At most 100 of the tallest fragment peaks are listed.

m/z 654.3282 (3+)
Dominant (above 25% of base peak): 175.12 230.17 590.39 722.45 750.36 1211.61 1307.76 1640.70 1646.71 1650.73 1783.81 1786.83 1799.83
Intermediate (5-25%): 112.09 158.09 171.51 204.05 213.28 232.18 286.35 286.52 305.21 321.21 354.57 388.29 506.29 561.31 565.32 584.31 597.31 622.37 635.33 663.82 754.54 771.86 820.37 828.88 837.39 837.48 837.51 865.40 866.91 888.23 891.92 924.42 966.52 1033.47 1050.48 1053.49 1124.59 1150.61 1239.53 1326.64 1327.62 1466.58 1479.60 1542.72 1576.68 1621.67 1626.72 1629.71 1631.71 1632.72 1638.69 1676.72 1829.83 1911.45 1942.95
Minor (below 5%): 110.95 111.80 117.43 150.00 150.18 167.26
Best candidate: (tmtpro)-NSEDSSAEDK(tmtpro)DR
How sure: secure, 99%
Modified residues: a TMTpro tag on the N-terminus and a TMTpro tag on K10 | Mass error: -0.2 ppm | Share of listed intensity explained: 37% | Species: Mus musculus | Residues the ladder does not order: K10-D11
Peak identities: 112.09 -> imm R-NH3; 158.09 -> y1-NH3; 175.12 -> y1; 305.21 -> tag ion; 506.29 -> b2; 597.31 -> y8-H2O²⁺; 635.33 -> b3; 663.82 -> y9²⁺; 722.45 -> y3; 750.36 -> b4; 771.86 -> y11²⁺; 820.37 -> b5-NH3; 837.39 -> b5; 837.48 -> y4; 924.42 -> b6; 966.52 -> y5; 1124.59 -> y7; 1211.61 -> y8; 1239.53 -> b9; 1326.64 -> y9; 1542.72 -> y11

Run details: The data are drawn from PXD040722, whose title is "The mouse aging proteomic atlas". The specimen is from Mus musculus. Conditions of this sample: strain: C57BL/6J; genotype: wild type; mixed in run: ages 6, 15, 24 and 30 months. Proteolysis: trypsin. Instrument used: Orbitrap Fusion Lumos.